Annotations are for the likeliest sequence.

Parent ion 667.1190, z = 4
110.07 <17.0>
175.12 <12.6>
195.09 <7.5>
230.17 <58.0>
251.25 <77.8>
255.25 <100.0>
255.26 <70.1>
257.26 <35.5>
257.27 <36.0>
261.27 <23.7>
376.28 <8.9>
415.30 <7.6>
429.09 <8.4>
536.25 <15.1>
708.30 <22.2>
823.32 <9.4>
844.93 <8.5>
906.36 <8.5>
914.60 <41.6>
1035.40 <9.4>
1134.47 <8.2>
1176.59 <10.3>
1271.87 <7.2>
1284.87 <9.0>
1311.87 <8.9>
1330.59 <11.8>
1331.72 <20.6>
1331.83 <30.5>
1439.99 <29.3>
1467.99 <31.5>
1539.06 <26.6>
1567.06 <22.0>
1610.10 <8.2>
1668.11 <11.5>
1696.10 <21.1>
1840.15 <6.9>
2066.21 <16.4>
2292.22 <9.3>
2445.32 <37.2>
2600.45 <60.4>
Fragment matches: 230.17: tag ion; 914.60: b_4; 1467.99: b_7; 1439.99: a_7; 1539.06: a_8; 708.30: y_6; 1567.06: b_8; 1696.10: b_9; 2066.21: b_13-CH4SO; 536.25: y_4; 175.12: y_1; 1330.59: y_12-CH4SO; 1668.11: a_9; 1035.40: y_9-CH4SO; 823.32: y_7; 906.36: y_8-CH4SO; 1134.47: y_10-CH4SO; 1271.87: b_5
Best match: (+229.16)-IK(+229.16)VDK(+229.16)PVVEM(+15.99)DGDEMTR [99%]
Chemical formula: C106[13C]12H200N25[15N]3O36S2; Calculated monoisotopic mass: 2664.4435 Da; Share of listed intensity explained: 38%; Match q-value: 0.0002; Protein: Isocitrate dehydrogenase [NADP] (A0A3Q2DA04); Organism: Cyprinodon variegatus; Measured neutral mass: 2664.447 Da; Order taken from the database: I1-D4, P6-V7, G12-D13, E14-T16

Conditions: Sample organism: Cyprinodon variegatus. Conditions of this sample: run type: fraction series; material: liver; sex: male; TMT mix: 5 ethinyl estradiol 100 ng/L pools and 5 solvent control (DMSO) pools; time: 7 days exposure. The protease here was trypsin. MS used: LTQ Orbitrap Elite.